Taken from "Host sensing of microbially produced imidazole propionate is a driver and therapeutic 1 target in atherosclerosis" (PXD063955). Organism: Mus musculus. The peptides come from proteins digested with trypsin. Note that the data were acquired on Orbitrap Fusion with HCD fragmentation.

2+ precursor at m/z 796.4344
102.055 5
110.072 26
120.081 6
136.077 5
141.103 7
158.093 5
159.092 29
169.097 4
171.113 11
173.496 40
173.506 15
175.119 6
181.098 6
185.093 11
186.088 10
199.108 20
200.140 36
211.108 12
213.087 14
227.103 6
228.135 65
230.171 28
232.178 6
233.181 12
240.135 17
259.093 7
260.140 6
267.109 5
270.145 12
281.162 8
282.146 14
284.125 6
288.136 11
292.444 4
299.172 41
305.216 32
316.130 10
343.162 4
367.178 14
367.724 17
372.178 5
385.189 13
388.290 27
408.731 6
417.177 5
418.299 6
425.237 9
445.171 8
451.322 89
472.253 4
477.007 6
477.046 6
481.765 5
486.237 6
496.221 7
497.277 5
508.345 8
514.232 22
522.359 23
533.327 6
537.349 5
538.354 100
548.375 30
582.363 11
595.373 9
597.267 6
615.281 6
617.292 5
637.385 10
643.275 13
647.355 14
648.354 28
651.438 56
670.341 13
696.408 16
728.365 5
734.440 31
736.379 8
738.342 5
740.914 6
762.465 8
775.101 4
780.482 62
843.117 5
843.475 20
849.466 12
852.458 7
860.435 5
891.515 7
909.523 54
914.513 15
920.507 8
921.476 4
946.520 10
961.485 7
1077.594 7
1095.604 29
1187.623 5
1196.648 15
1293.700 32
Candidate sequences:
#1 NLAPTWEELSK[TMTpro] 99%
Modified residues: a TMTpro tag on K11; Formula: C66[13C]7H115N15[15N]2O22; Precursor mass error: -2.2 ppm; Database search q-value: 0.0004; Organism: Mus musculus; Measured neutral mass: 1590.854 Da
Interpreted peaks:
ion	m/z
y1	451.32
y2	538.35
y3	651.44
y4	780.48
y5	909.52
y6	1095.60
y7	1196.65
y8	1293.70
y8²⁺	647.36
b2	228.14
b3	299.17
b5	497.28
y4-H2O	762.47
y5-H2O	891.52
y6-H2O	1077.59
b2-NH3	211.11
b3-H2O	281.16
b3-NH3	282.15
a2	200.14
internal-AP-CO	141.10
internal-AP	169.10
internal-PT-CO	171.11
internal-PT-H2O	181.10
internal-PT	199.11
internal-EE	259.09
internal-TW-CO	260.14
internal-APT	270.15
internal-TW	288.14
internal-WE	316.13
internal-PTW-H2O	367.18
internal-EEL	372.18
internal-PTW	385.19
internal-TWE	417.18
internal-WEE	445.17
internal-PTWE	514.23
internal-PTWEE	643.28
E immonium	102.06
W immonium	159.09
cleaved tag	305.22